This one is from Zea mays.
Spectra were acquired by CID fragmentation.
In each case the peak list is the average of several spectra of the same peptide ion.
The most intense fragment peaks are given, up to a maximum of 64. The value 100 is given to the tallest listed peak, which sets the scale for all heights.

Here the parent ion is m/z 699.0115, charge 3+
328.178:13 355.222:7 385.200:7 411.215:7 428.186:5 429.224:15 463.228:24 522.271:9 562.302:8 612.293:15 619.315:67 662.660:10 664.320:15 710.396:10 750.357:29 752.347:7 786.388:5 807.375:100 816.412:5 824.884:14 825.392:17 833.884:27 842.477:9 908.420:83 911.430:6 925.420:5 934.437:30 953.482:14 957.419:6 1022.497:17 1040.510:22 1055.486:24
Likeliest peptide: VLDTPIAENSFTGMGVGAGMK - very high
PTMs: none; Monoisotopic mass: 2094.0126 Da; Matched intensity: 79%
Assigned peaks: 463.23 is y5, 619.32 is y7, 750.36 is y8, 807.38 is y9, 908.42 is y10, 1055.49 is y11, 833.88 is y17 2+, 328.18 is b3, 429.22 is b4, 710.40 is b7, 953.48 is b9, 1040.51 is b10, 824.88 is y17-H2O 2+, 411.22 is b4-H2O, 1022.50 is b10-H2O, 612.29 is int(PIAENS), 825.39 is y17-H2O 2+ 13C